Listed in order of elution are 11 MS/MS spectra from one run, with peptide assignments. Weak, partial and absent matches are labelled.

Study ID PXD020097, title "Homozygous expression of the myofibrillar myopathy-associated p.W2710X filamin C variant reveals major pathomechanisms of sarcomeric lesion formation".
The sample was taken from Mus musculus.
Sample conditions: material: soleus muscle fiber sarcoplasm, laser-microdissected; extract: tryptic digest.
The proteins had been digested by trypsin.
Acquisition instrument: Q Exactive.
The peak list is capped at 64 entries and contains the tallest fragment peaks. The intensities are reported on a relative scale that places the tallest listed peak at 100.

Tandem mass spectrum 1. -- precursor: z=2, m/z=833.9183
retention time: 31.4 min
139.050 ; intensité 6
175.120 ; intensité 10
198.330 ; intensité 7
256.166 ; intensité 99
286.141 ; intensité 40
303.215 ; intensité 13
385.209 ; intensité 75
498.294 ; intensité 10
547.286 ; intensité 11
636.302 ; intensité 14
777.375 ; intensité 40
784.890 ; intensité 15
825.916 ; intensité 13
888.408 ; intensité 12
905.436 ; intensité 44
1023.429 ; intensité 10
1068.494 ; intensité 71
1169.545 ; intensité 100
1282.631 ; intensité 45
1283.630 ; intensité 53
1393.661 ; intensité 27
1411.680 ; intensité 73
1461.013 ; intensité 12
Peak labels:
303.215  y2 +RK
547.286  y4 +ED
777.375  y6 +TE
905.436  y7 +Q
1068.494  y8 +Y
1169.545  y9 +T
1282.631  y10 +L
1411.680  y11 +E
256.166  b2 +VK[+27.9949]
385.209  b3 +E
498.294  b4 +L
888.408  y7-NH3
1393.661  y11-H2O
286.141  int K[+27.9949]E
1283.630  y10 iso1
Peptide candidates:
#1 VK[+27.9949]ELTYQTEEDRK - 75%
#2 [+27.9949]-VKELTYQTEEDRK - 15%
Too few site-determining ions to place the modification firmly.

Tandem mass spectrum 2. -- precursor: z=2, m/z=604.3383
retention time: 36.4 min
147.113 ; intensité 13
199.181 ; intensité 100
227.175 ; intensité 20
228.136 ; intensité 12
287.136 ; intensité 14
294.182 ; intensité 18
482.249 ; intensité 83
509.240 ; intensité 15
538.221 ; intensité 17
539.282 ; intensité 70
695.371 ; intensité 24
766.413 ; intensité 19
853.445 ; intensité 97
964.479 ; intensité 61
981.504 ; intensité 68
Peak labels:
147.113  y1 +K
294.182  y2 +F
539.282  y5 +TGS
695.371  y6 +K[+27.9949]
766.413  y7 +A
853.445  y8 +S
981.504  y9 +Q
227.175  b2 +II
964.479  y9-NH3
482.249  y9-H2O 2+
199.181  a2
228.136  int AK[+27.9949]
287.136  int QSA
Peptide candidates:
#1 IIQSAK[+27.9949]TGSFK - 90%
Formula: C54H90N14O17 | Calculated monoisotopic mass: 1206.6608 Da | Cleavages seen: 7 of 10 | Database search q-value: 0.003

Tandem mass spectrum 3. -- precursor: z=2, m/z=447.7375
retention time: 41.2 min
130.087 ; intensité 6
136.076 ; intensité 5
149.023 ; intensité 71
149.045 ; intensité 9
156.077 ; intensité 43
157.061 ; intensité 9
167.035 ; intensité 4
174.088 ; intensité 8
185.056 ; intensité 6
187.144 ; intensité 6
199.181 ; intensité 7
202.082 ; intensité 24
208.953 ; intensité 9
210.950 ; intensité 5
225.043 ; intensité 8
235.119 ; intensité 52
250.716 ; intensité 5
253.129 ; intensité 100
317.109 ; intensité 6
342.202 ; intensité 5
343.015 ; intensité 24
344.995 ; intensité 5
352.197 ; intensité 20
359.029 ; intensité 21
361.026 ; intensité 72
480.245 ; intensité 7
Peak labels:
156.077  y1 +H
253.129  y2 +P
352.197  y3 +V
202.082  b2 +NS
317.109  b3 +D
235.119  y2-H2O
185.056  b2-NH3
174.088  a2
342.202  int DII
Peptide candidates:
#1 NSDIIVPH - 98%
Formula: C39H63N11O13 | Calculated monoisotopic mass: 893.4607 Da | Cleavages seen: 5 of 7 | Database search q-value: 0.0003 | Cleavage: one end was not made by the enzyme

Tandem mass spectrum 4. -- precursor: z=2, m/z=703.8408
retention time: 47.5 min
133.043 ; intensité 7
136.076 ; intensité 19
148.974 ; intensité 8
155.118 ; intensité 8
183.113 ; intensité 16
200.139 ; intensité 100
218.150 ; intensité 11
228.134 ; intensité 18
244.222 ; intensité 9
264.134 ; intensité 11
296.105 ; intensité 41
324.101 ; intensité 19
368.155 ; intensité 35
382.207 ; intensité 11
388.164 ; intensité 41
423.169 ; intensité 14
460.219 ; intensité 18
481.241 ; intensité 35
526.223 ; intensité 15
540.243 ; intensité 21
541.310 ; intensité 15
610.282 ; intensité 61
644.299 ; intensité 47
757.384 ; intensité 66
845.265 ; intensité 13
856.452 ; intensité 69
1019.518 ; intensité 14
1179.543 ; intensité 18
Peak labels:
218.150  y2 +AK
644.299  y6
757.384  y7 +I
856.452  y8 +V
1019.518  y9 +Y
1179.543  y10 +C[+57.0215]
228.134  b2 +NI
388.164  b3 +C[+57.0215]
526.223  y5-NH3
200.139  a2
296.105  int C[+57.0215]Y-CO
324.101  int C[+57.0215]Y
423.169  int C[+57.0215]YV
133.043  Imm-C(cam)
136.076  Imm-Y
Peptide candidates:
#1 NIC[+57.0215]YVITH[+15.9949]GDAK - 70%

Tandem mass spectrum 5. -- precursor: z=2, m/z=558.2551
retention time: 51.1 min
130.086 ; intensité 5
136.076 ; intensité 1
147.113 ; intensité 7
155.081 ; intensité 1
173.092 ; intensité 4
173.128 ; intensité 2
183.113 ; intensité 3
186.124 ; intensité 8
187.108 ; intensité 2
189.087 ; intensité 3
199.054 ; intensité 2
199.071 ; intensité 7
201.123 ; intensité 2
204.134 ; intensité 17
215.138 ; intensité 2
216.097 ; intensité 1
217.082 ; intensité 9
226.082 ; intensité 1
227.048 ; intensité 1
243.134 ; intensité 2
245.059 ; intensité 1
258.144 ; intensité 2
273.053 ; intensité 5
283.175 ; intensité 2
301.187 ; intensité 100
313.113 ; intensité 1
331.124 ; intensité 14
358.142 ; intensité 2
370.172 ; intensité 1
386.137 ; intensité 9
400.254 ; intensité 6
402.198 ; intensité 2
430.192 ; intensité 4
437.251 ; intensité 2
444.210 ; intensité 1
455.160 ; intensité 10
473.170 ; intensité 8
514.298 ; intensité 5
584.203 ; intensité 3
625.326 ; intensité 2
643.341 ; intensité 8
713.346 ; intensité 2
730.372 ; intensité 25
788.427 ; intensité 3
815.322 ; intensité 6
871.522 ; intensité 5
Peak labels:
147.113  y1 +K
204.134  y2 +G
301.187  y3 +P
400.254  y4 +V
514.298  y5 +N
643.341  y6 +E
730.372  y7 +S
273.053  b2 +C[+39.9949]E
386.137  b3 +I
473.170  b4 +S
815.322  b7 +ENV
130.086  y1-NH3
186.124  y2-H2O
187.108  y2-NH3
283.175  y3-H2O
625.326  y6-H2O
713.346  y7-NH3
455.160  b4-H2O
584.203  b5-H2O
245.059  a2
358.142  a3
155.081  int PG
173.128  int IS-CO
183.113  int IS-H2O
189.087  int SE-CO
199.071  int SE-H2O
201.123  int IS
215.138  int EI-CO
217.082  int SE
243.134  int EI
313.113  int SEN-H2O
331.124  int SEN
430.192  int SENV
444.210  int ISEN
Peptide candidates:
#1 C[+39.9949]EISENVPGK - 75%

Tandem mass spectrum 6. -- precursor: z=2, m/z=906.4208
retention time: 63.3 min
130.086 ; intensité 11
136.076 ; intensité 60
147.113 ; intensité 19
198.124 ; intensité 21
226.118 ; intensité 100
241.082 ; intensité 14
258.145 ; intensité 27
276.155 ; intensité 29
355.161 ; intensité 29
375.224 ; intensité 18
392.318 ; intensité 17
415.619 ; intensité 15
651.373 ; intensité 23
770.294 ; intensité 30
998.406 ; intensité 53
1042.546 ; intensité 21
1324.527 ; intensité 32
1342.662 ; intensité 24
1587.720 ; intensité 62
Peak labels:
147.113  y1 +K
276.155  y2 +E
375.224  y3 +V
651.373  y5 +YI
1042.546  y8 +IDY
1342.662  y12
226.118  b2 +PQ
355.161  b3 +E
770.294  b8
998.406  b10 +ID
1324.527  b12 +YY
130.086  y1-NH3
258.145  y2-H2O
198.124  a2
136.076  Imm-Y
Peptide candidates:
#1 PQEDGGADIDYYIVEK - 99%
Formula: C80H118N18O30 | Calculated monoisotopic mass: 1810.8261 Da | Cleavages seen: 10 of 15 | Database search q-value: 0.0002

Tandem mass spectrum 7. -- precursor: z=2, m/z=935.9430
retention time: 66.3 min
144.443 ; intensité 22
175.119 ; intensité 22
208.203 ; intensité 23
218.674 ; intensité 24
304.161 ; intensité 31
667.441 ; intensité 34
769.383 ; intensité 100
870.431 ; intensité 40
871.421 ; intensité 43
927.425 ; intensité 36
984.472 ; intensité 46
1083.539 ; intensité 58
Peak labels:
175.119  y1 +R
304.161  y2 +E
769.383  y6
870.431  y7 +T
984.472  y8 +N
1083.539  y9 +V
927.425  prec-NH3 2+
Peptide candidates:
#1 MLDAEDIVNTPK[+27.9949]PDER - 40%

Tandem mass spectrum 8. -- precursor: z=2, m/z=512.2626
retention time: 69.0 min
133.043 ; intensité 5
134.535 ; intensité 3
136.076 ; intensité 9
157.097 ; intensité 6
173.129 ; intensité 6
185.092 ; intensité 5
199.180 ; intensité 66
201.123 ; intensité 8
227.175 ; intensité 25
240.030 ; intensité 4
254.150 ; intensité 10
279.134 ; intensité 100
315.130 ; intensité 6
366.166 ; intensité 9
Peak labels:
279.134  y2 +PY
366.166  y3 +S
227.175  b2 +LI
199.180  a2
157.097  int SP-CO
173.129  int LS-CO
185.092  int SP
201.123  int LS
133.043  Imm-C(cam)
136.076  Imm-Y
Peptide candidates:
#1 LILSAC[+57.0215]SPY - 65%

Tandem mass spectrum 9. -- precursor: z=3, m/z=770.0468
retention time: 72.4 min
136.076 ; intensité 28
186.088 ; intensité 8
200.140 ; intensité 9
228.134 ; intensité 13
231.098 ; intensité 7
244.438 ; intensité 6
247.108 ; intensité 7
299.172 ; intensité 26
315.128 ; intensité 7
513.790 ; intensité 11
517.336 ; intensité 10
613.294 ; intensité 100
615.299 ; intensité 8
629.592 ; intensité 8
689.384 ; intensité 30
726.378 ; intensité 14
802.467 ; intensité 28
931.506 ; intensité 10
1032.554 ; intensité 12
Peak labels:
517.336  y5
689.384  y7 +GD
802.467  y8 +I
931.506  y9 +E
1032.554  y10 +T
228.134  b2 +[+57.0215]-VA
299.172  b3 +A
613.294  b6 +ENA
726.378  b7 +I
200.140  a2
186.088  int NA
231.098  int TE
315.128  int AEN
136.076  Imm-Y
Peptide candidates:
#1 [+57.0215]-VAAENAIGQSDYTEIGDSVLAK - 40%

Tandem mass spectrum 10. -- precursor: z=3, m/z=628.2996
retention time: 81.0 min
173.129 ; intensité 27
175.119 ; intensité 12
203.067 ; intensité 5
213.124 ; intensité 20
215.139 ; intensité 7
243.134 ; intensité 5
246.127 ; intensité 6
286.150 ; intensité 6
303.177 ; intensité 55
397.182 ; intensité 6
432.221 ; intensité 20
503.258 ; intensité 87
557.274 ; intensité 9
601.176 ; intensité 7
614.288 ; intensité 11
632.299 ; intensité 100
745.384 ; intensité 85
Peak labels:
175.119  y1 +R
303.177  y2 +Q
432.221  y3 +E
503.258  y4 +A
632.299  y5 +E
745.384  y6 +L
286.150  y2-NH3
614.288  y5-H2O
557.274  b5-H2O
173.129  a2
203.067  int SD
215.139  int LT
243.134  int LE
Peptide candidates:
#1 SLTC[+57.0215]LFSDDVLEAEQR - 90%
Formula: C79H127N21O30S | Calculated monoisotopic mass: 1881.8778 Da | Cleavages seen: 6 of 15 | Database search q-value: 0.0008 | Cleavage: one end was not made by the enzyme

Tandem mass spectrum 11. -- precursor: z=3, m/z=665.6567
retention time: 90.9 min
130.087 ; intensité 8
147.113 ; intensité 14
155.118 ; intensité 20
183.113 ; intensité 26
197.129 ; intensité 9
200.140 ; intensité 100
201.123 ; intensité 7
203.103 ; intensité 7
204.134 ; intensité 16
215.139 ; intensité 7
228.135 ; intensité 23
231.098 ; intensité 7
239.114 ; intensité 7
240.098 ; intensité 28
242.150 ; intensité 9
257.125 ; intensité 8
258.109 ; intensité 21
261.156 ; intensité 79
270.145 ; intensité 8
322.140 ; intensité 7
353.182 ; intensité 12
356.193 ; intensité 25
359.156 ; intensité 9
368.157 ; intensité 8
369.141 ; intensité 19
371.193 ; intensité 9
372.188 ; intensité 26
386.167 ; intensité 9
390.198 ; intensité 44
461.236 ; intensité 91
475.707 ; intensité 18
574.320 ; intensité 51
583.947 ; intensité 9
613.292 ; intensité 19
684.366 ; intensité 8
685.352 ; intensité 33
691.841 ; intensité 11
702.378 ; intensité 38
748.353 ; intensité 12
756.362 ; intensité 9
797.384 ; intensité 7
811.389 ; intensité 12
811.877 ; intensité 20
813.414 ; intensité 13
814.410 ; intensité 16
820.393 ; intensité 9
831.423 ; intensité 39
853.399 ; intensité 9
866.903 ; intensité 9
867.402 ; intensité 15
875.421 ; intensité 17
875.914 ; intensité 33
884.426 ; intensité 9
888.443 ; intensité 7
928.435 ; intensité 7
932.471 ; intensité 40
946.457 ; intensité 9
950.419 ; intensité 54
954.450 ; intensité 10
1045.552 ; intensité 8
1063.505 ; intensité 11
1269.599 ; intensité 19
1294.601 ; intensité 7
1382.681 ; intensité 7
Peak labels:
147.113  y1 +K
204.134  y2 +G
261.156  y3 +G
390.198  y4 +E
461.236  y5 +A
574.320  y6 +I
702.378  y7 +Q
831.423  y8 +E
932.471  y9 +T
1045.552  y10 +L
1269.599  y12 +SD[+21.9819]
1382.681  y13 +I
691.841  y13 2+
756.362  y14 2+ +E
820.393  y15 2+ +Q
884.426  y16 2+ +Q
228.135  b2 +NL
356.193  b3 +Q
613.292  b5 +QE
813.414  b7 +IS
950.419  b8 +D[+21.9819]
1063.505  b9 +L
130.087  y1-NH3
372.188  y4-H2O
684.366  y7-H2O
685.352  y7-NH3
811.389  y15-H2O 2+
811.877  y15-NH3 2+
875.421  y16-H2O 2+
875.914  y16-NH3 2+
200.140  a2
183.113  int IS-H2O
197.129  int LT-H2O
201.123  int IS
203.103  int TE-CO
215.139  int LT
231.098  int TE
240.098  int QE-H2O
242.150  int LQ
257.125  int QQ
258.109  int QE
353.182  int QEI-H2O
359.156  int TEQ
368.157  int QQE-H2O
371.193  int QEI
386.167  int QQE
Peptide candidates:
#1 NLQQEISDLTEQIAEGGK with a sodium ion in place of a proton (+21.982 Da) (unlocalised) - 90%